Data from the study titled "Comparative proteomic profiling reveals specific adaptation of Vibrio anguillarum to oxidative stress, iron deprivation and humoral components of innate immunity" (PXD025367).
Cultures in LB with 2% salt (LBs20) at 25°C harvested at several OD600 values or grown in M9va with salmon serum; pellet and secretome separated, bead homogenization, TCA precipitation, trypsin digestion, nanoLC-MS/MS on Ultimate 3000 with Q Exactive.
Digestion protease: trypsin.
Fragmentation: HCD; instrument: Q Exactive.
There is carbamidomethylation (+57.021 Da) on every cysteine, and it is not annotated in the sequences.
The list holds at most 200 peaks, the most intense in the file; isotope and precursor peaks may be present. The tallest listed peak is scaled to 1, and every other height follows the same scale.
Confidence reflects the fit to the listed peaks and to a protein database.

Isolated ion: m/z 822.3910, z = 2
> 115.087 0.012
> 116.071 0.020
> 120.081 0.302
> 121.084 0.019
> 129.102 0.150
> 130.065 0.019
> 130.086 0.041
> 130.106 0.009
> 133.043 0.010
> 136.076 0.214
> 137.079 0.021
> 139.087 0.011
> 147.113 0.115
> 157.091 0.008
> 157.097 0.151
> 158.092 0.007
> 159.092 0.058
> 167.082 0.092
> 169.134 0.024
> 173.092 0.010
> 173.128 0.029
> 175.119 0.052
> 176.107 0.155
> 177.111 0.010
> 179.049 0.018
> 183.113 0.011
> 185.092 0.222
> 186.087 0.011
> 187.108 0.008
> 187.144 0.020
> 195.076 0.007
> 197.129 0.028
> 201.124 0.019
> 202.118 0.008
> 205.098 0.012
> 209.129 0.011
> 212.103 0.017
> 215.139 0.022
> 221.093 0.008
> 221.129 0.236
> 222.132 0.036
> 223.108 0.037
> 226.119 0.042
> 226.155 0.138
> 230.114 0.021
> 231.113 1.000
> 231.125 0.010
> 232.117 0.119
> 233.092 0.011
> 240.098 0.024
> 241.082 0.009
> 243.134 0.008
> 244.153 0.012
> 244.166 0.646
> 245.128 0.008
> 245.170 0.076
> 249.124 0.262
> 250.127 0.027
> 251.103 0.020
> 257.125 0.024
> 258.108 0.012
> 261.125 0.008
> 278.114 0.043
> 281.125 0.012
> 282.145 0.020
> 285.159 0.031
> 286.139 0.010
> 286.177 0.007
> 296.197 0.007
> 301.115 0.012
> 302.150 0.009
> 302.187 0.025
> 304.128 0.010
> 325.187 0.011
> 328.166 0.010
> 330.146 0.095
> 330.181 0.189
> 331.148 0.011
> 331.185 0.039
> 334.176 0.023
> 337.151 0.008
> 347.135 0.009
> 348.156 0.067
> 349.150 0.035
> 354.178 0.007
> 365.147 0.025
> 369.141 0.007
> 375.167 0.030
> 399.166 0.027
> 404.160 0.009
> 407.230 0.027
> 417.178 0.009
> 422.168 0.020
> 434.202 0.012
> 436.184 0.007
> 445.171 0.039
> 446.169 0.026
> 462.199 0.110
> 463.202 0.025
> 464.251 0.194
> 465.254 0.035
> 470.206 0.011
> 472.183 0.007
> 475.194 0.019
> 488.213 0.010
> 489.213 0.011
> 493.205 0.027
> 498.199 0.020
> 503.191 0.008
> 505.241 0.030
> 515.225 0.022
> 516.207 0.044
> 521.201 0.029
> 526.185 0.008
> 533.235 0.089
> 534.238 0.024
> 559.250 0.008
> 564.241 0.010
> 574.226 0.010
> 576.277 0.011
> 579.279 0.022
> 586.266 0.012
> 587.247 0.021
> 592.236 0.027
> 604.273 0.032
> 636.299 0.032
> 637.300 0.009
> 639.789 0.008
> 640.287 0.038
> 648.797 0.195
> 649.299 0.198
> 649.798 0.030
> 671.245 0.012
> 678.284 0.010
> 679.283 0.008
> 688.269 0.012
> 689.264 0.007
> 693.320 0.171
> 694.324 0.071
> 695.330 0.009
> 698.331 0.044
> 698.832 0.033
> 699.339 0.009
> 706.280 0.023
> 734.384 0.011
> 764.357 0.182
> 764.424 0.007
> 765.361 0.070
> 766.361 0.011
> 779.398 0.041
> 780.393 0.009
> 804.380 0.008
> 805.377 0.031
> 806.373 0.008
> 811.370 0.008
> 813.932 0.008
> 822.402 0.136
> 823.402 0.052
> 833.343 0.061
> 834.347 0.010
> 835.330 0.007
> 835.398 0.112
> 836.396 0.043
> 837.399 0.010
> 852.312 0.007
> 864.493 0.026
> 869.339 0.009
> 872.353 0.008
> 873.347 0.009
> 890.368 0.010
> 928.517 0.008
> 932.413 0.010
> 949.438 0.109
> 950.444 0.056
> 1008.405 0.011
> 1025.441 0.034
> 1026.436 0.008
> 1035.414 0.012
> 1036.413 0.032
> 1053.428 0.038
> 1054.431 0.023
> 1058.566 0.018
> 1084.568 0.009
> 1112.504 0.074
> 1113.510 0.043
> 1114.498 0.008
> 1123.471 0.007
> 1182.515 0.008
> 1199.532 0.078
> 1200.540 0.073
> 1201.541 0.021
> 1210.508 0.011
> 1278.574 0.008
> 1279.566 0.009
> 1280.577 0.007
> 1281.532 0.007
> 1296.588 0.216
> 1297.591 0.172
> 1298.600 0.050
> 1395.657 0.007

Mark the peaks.
immonium F (120.081) | immonium F isotope (121.084) | y1-H2O (129.102) | y1-NH3 (130.086) | y1-H2O isotope (130.106) | immonium Y (136.076) | immonium Y isotope (137.079) | y1 (147.113) | int PS-CO (157.097) | int NA-CO (158.092) | int PS-H2O (167.082) | int VP-CO (169.134) | int TV-CO (173.128) | int TV-H2O (183.113) | int PS (185.092) | int NA (186.087) | int VP (197.129) | int TV (201.124) | int GY (221.093) | a2 (221.129) | a2 isotope (222.132) | int SY-CO (223.108) | y2-H2O (226.155) | b2-H2O (231.113) | b2-H2O isotope (232.117) | int SY-H2O (233.092) | y2 (244.166) | y2 isotope (245.170) | b2 (249.124) | b2 isotope (250.127) | int SY (251.103) | int NAA (257.125) | int YP (261.125) | int YN (278.114) | int AGGD (301.115) | int PSY-H2O (330.146) | b3-H2O (330.181) | int PSY-H2O isotope (331.148) | b3-H2O isotope (331.185) | int SYN-H2O (347.135) | int PSY (348.156) | int YNA (349.150) | int SYN (365.147) | y3 (407.230) | int SYNA (436.184) | int PSYN (462.199) | int PSYN isotope (463.202) | y4 (464.251) | y4 isotope (465.254) | int PSYNA (533.235) | int PSYNA isotope (534.238) | y5 (579.279) | int PSYNAA (604.273) | y6 (636.299) | y6 isotope (637.300) | y13-H2O++ (639.789) | y13-NH3++ (640.287) | y13++ (648.797) | y13++ isotope (649.299) | y13++ 2nd isotope (649.798) | y7 (693.320) | y7 isotope (694.324) | y7 2nd isotope (695.330) | y14++ (698.331) | y14++ isotope (698.832) | y14++ 2nd isotope (699.339) | y8 (764.357) | y8 isotope (765.361) | y8 2nd isotope (766.361) | y9 (835.398) | y9 isotope (836.396) | y9 2nd isotope (837.399) | y10-NH3 (932.413) | y10 (949.438) | y10 isotope (950.444) | y11 (1112.504) | y11 isotope (1113.510) | y12-NH3 (1182.515) | y12 (1199.532) | y12 isotope (1200.540) | y12 2nd isotope (1201.541) | y13-H2O (1278.574) | y13-NH3 (1279.566) | y13-NH3 isotope (1280.577) | y13 (1296.588) | y13 isotope (1297.591) | y13 2nd isotope (1298.600) | y14 (1395.657)

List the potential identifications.
FTVPSYNAAGGDGYPK
Posterior probability: 0.99
Runners-up: none

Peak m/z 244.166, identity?
The signal at m/z 244.166 corresponds to y2, namely the last 2 residues (PK), charge 1+.